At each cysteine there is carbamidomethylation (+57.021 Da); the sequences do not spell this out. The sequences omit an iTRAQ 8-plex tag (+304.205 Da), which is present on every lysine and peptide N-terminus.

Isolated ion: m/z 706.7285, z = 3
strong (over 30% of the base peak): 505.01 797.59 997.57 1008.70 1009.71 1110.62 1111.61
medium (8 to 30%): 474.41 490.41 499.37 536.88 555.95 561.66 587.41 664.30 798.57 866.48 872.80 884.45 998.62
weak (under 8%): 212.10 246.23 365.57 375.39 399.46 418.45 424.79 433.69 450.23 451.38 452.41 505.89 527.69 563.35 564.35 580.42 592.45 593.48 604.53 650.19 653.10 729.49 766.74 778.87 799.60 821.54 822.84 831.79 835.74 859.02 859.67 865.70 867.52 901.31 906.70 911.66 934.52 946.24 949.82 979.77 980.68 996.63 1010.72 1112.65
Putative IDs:
1. M(ox)EDTSLLPNPIIVSIR: high, 99%
Mods: oxidation on M1
Chemical formula: C86[13C]7H160N23[15N]O29S
Theoretical neutral mass: 2117.1709 Da
Error: -3.4 ppm
Share of listed intensity explained: 71%
Bond coverage: 8 of 15
Protein: TBC1 domain family, member 8 (Tbc1d8, F1LWZ7)
Position in protein: 367-382
Precursor neutral mass: 2117.164 Da
Assigned peaks: [(375.39, "y3"), (474.41, "y4"), (499.37, "b6²⁺"), (505.01, "y9²⁺"), (555.95, "b7²⁺"), (561.66, "y10²⁺"), (563.35, "b2-H2O"), (587.41, "y5"), (604.53, "b8²⁺"), (797.59, "y7"), (798.57, "y7 iso1"), (866.48, "b5-H2O"), (867.52, "b5-H2O iso1"), (872.80, "b13²⁺"), (884.45, "b5"), (911.66, "y8"), (997.57, "b6"), (998.62, "b6 iso1"), (1008.70, "y9"), (1009.71, "y9 iso1"), (1110.62, "b7"), (1111.61, "b7 iso1")]

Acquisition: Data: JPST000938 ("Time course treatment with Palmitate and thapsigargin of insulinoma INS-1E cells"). The sample material stems from Rattus rattus. The sample: material: INS-1E insulinoma cells; strain: INS-1E. Enzymatic digestion was performed using trypsin. MS instrument: LTQ Orbitrap Velos | fragmentation: CID. Expect fragment mass errors of up to 0.5 m/z.